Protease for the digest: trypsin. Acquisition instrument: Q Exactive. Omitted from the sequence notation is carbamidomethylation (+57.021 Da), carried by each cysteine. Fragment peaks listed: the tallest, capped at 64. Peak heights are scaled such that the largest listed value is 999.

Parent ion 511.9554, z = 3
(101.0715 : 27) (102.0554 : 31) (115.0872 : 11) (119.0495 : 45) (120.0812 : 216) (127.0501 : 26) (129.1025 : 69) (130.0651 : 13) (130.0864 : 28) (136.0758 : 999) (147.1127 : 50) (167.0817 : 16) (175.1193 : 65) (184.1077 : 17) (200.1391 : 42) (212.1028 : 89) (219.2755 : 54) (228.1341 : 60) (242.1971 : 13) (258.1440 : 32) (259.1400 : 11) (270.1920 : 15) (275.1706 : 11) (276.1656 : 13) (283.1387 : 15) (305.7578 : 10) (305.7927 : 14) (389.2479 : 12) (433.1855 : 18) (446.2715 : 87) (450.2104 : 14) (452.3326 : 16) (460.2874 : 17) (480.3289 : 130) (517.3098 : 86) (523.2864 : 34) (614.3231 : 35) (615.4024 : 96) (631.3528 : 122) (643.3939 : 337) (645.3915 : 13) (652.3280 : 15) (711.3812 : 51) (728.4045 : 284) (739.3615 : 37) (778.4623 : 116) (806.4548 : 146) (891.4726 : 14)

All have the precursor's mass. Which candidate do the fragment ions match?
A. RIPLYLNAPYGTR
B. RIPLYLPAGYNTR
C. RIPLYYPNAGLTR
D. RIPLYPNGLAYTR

C.

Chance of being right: 0.99
Annotated peaks: y1 = 175.1193; y2 = 276.1656; y3 = 389.2479; y4 = 446.2715; y5 = 517.3098; y6 = 631.3528; y7 = 728.4045; y8 = 891.4726; b2 = 270.1920; b4 = 480.3289; b5 = 643.3939; b6 = 806.4548; y2-NH3 = 259.1400; y6-NH3 = 614.3231; y7-NH3 = 711.3812; a2 = 242.1971; a4 = 452.3326; a6 = 778.4623; int(PN-CO) = 184.1077; int(PN) = 212.1028; int(PNA) = 283.1387; imm Y = 136.0758